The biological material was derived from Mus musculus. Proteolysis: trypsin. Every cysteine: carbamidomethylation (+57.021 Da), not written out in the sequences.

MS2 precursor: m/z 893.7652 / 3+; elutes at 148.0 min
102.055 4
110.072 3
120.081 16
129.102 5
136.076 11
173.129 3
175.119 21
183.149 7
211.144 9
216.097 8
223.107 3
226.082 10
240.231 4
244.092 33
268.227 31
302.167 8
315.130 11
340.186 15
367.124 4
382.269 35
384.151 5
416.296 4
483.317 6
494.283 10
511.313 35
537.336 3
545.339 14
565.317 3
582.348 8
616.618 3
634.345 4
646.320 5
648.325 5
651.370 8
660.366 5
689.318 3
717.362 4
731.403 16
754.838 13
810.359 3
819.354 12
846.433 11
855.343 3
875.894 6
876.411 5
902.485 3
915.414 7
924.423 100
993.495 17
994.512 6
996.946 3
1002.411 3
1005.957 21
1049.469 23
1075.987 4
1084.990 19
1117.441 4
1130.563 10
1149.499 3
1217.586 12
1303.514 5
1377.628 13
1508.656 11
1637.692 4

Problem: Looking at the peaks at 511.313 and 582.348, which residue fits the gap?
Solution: They sit 71.035 apart, and that matches alanine (A) (residue mass 71.037).

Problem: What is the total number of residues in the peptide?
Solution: 21 amino acid residues.

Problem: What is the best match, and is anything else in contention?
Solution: [+210.1984]-GNEASYPLEMCSHFDADEIKR
Match probability: 85%
Lower-ranked matches: other (15%)

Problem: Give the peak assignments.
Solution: E immonium (102.055), H immonium (110.072), F immonium (120.081), Y immonium (136.076), y1 (175.119), int PL-CO (183.149), int PL (211.144), int NE-CO (216.097), int NE-H2O (226.082), a1 (240.231), int NE (244.092), b1 (268.227), int NEA (315.130), int PLE (340.186), b2 (382.269), y3 (416.296), a3 (483.317), b3-NH3 (494.283), b3 (511.313), y4 (545.339), b4-NH3 (565.317), b4 (582.348), b5-H2O (651.370), y5 (660.366), y11++ (689.318), y6 (731.403), y12++ (754.838), y13-H2O++ (810.359), y13++ (819.354), y7 (846.433), y14++ (875.894), y15-H2O++ (915.414), y15++ (924.423), y8 (993.495), y16-H2O++ (996.946), y16++ (1005.957), y17++ (1049.469), y18-H2O++ (1075.987), y18++ (1084.990), y9 (1130.563), y19++ (1149.499), y10 (1217.586), y11 (1377.628), y12 (1508.656), y13 (1637.692)

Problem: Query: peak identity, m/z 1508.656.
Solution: m/z 1508.656 is identified as y12, representing the last 12 residues (MCSHFDADEIKR), charge 1+.

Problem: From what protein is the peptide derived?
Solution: Calcineurin subunit B type 1 (Ppp3r1, Q63810), residues 2 to 22.

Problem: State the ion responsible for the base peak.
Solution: m/z 924.423, ion y15++, the last 15 residues (PLEMCSHFDADEIKR), charge 2+.